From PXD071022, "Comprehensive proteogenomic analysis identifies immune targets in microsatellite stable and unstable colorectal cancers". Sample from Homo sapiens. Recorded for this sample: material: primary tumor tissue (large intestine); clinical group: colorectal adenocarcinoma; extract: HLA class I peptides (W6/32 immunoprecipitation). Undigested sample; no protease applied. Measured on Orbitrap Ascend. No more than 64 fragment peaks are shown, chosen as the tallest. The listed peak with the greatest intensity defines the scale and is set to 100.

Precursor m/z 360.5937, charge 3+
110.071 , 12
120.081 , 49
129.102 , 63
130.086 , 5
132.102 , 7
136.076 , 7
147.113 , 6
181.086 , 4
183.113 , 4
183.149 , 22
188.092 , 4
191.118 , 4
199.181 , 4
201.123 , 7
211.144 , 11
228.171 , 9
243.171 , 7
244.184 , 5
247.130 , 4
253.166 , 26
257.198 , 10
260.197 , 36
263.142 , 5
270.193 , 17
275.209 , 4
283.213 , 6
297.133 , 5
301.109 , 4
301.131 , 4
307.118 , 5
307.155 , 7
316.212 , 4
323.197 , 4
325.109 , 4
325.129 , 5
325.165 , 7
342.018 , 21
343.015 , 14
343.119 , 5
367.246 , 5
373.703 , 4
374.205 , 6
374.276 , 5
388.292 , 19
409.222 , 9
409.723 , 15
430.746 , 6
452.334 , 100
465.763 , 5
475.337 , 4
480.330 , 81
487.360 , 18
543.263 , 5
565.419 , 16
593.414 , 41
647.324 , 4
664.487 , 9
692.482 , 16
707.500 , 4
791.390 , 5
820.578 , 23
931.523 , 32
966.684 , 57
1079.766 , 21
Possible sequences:
1. LRPLLVKKI (prob. 0.99)
Molecular formula: C52H98N14O10
Precursor mass error: +0.2 ppm
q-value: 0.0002
Organism: Homo sapiens
Precursor neutral mass: 1078.759 Da
Order not fixed by the main ion series: none
Assignments: y1 at 132.102, y2 at 260.197, y3 at 388.292, y4 at 487.360, y4^2+ at 244.184, y8 at 966.684, b2 at 270.193, b3 at 367.246, b4 at 480.330, b5 at 593.414, b6 at 692.482, b7 at 820.578, y2-17 at 243.171, y8-17^2+ at 475.337, b2-17 at 253.166, a4 at 452.334, a5 at 565.419, a6 at 664.487, precursor at 1079.766